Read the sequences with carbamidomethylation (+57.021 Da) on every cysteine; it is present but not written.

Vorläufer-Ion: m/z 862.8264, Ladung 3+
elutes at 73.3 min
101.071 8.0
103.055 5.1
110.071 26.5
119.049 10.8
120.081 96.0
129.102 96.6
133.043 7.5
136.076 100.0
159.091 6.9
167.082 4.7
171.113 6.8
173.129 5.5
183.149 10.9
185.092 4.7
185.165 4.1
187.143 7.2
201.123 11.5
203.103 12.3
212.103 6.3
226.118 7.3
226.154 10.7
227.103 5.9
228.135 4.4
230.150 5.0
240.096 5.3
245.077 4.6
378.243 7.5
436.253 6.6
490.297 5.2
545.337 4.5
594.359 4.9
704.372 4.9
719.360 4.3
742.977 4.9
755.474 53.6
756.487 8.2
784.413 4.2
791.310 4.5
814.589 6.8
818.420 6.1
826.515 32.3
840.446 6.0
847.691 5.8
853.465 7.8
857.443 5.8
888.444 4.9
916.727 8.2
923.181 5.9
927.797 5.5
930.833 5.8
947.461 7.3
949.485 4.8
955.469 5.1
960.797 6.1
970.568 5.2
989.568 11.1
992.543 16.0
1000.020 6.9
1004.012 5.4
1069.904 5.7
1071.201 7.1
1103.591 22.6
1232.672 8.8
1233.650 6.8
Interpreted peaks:
mz,ion
545.337,y5
755.474,y7 +PL
378.243,y7++
826.515,y8 +A
989.568,y9 +Y
1232.672,y11 +EN
490.297,b4
436.253,b8++
970.568,b9 +V
171.113,y2-H2O
173.129,internal-SL-CO
201.123,internal-SL
212.103,internal-PN
230.150,internal-TK
594.359,internal-PNGLVI
120.081,imm. F
136.076,imm. Y
Top candidate: FTKLPNGLVIASLENYAPLSRIGL (prob. 90%)
Calculated mass: 2585.4581 Da; Bond coverage: 8 of 23; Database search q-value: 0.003; Protein's organism: Mus musculus

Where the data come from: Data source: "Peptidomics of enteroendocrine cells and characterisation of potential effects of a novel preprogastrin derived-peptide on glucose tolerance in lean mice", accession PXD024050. Sample species: Mus musculus. Digestion protocol: none (no protease). Instrument | Q Exactive.